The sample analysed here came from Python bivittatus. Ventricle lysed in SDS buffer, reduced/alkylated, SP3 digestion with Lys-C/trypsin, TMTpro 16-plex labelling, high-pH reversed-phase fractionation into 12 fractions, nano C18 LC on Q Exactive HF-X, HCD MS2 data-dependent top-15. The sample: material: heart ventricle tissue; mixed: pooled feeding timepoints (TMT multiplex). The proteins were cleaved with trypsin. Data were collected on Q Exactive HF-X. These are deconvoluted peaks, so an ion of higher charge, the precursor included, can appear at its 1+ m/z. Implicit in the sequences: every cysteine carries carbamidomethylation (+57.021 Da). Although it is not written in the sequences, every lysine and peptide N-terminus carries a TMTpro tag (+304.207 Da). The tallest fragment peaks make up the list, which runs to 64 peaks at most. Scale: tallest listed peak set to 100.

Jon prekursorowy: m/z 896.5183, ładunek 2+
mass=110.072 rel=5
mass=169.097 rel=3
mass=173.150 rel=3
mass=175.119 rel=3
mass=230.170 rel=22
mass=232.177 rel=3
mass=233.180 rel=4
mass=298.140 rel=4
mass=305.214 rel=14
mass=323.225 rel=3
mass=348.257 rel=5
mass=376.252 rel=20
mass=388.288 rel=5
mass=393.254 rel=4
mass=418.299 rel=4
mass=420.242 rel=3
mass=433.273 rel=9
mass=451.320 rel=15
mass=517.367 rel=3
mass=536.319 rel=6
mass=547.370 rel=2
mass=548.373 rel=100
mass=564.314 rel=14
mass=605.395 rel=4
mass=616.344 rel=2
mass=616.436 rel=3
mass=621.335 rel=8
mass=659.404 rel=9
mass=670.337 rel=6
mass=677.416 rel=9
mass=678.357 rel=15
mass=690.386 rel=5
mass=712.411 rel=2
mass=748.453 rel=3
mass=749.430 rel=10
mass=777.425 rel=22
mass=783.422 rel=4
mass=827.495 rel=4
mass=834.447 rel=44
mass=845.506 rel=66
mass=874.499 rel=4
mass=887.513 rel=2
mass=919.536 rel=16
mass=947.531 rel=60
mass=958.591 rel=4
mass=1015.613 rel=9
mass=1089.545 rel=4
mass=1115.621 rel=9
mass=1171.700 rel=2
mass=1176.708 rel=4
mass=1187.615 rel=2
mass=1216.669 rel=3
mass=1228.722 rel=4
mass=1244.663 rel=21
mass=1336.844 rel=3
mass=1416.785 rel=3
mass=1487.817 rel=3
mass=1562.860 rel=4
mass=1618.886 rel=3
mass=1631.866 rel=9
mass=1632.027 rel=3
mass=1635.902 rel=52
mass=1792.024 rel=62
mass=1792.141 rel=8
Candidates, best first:
- AGMGGVGLPAEPK [near certain]
Chemical formula: C67[13C]14H136N16[15N]4O22S; Monoisotopic mass: 1791.0210 Da; Share of listed intensity explained: 75%; Bond coverage: 12 of 12; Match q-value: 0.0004; Species: Python bivittatus
Interpreted peaks:
- y1+, 451.320
- y2+, 548.373
- y3+, 677.416
- y4+, 748.453
- y5+, 845.506
- y6+, 958.591
- y7+, 1015.613
- y9+, 1171.700
- y10+, 1228.722
- y12+, 1416.785
- b1+, 376.252
- b2+, 433.273
- b3+, 564.314
- b4+, 621.335
- b5+, 678.357
- b6+, 777.425
- b7+, 834.447
- b8+, 947.531
- b10+, 1115.621
- b11+, 1244.663
- y3-H2O+, 659.404
- y5-H2O+, 827.495
- a1+, 348.257
- a3+, 536.319
- a6+, 749.430
- a8+, 919.536
- a11+, 1216.669
- prec-H2O++, 887.513
- prec+, 1792.024
- internal PA, 169.097
- internal PAE, 298.140
- tag ion, 305.214